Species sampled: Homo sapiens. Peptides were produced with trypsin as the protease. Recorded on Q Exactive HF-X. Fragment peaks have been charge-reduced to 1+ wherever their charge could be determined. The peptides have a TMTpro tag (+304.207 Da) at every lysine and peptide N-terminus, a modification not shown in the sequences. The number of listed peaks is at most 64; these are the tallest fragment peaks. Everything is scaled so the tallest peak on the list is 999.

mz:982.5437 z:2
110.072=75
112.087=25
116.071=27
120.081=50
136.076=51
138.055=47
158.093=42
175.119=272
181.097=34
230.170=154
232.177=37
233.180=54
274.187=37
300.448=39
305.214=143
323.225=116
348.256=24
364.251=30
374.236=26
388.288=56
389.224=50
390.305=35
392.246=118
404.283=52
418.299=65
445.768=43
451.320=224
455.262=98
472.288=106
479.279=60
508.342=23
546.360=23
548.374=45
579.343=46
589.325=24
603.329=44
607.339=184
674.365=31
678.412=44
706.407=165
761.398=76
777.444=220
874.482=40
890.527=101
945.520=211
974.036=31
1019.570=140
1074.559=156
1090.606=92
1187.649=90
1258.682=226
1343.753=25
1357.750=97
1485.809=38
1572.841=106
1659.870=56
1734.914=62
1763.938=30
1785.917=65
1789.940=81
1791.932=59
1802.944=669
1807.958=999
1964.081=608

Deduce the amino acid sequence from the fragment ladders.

For precursor m/z 982.5437 and charge 2+: neutral mass 1963.073 Da.

y-ion ladder, read starting at the C-terminus, from H2O plus a proton (19.018):
y1 175.119: +156.101 = R
y2 274.187: +99.068 = V
y4 472.288: +198.101 = a gap consistent with P + T
y5 603.329: +131.041 = M
y6 674.365: +71.036 = A
y7 761.398: +87.033 = S
y8 874.482: +113.084 = L/I
y9 945.520: +71.038 = A
y10 1074.559: +129.039 = E
y11 1187.649: +113.090 = L/I
y12 1258.682: +71.033 = A
y13 1357.750: +99.068 = V
y14 1485.809: +128.059 = Q
y15 1572.841: +87.032 = S
Last y -> MH+ (whole peptide): 391.24 = S with the terminal +304.21

b series, read from the N-terminus, starting from a proton (1.007):
b1 392.246: +391.239 = S with the terminal +304.21
b2 479.279: +87.033 = S
b3 607.339: +128.060 = Q
b4 706.407: +99.068 = V
b5 777.444: +71.037 = A
b6 890.527: +113.083 = L/I
b7 1019.570: +129.043 = E
b8 1090.606: +71.036 = A

Partial sequence: SSQVALEALSAM(198.101 Da)VR. Read L as L or I.

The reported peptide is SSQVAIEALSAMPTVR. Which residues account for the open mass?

PT accounts for the 198.101 gap (calc. 198.100).
The whole peptide comes to 1963.073 Da, against 1963.073 measured.

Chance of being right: 99%
Interpreted peaks:
- y1, 175.119
- y2, 274.187
- y4, 472.288
- y5, 603.329
- y6, 674.365
- y7, 761.398
- y8, 874.482
- y9, 945.520
- y10, 1074.559
- y11, 1187.649
- y12, 1258.682
- y13, 1357.750
- y14, 1485.809
- y15, 1572.841
- b1, 392.246
- b2, 479.279
- b3, 607.339
- b4, 706.407
- b5, 777.444
- b6, 890.527
- b7, 1019.570
- b8, 1090.606
- y1-NH3, 158.093
- y4-NH3, 455.262
- b3-H2O, 589.325
- b11-H2O, 1343.753
- a1, 364.251
- a3, 579.343
- a4, 678.412
- prec-NH3 2+, 974.036
- prec, 1964.081
- Imm-R-NH3, 112.087
- tag ion, 305.214